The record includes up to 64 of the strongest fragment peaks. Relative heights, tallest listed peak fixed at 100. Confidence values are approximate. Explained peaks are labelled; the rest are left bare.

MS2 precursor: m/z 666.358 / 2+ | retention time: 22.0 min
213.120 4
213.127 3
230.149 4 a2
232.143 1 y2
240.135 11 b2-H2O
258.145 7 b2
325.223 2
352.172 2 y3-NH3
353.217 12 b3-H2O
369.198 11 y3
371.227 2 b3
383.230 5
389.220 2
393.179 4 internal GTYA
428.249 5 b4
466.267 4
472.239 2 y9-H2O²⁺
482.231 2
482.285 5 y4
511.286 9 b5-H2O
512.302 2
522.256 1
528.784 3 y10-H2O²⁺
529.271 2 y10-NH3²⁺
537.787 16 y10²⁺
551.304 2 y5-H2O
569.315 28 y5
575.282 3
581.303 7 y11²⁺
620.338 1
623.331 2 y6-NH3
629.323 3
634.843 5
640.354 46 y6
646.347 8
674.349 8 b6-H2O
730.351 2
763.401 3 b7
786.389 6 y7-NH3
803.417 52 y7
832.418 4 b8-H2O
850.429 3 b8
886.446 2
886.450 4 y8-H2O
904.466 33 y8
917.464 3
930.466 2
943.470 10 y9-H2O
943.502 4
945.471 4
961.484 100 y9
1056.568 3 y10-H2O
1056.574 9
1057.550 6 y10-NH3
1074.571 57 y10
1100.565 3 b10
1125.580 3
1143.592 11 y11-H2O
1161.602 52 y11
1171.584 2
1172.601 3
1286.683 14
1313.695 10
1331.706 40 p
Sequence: (cam)-LSLGTYASLHGR
Conf.: fairly confident, 85%
PTMs: carbamidomethylation on the N-terminus
Theoretical neutral mass: 1330.6993 Da
Bonds covered: 10 of 11
Protein: LIM domain and actin-binding protein 1 (Lima1, Q9ERG0)
Position in protein: 422-433
Measured neutral mass: 1330.701 Da
Order not fixed by the main ion series: G11-R12

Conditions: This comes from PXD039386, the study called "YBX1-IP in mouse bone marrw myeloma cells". This sample is of Mus musculus origin. Conditions of this sample: material: bone marrow myeloma cells; treatment: immunoprecipitation with anti-YBX1 antibody; extract: YBX1 immunoprecipitate, in-gel trypsin digest. Cleaved with trypsin. Recorded with CID fragmentation (instrument: Q Exactive HF).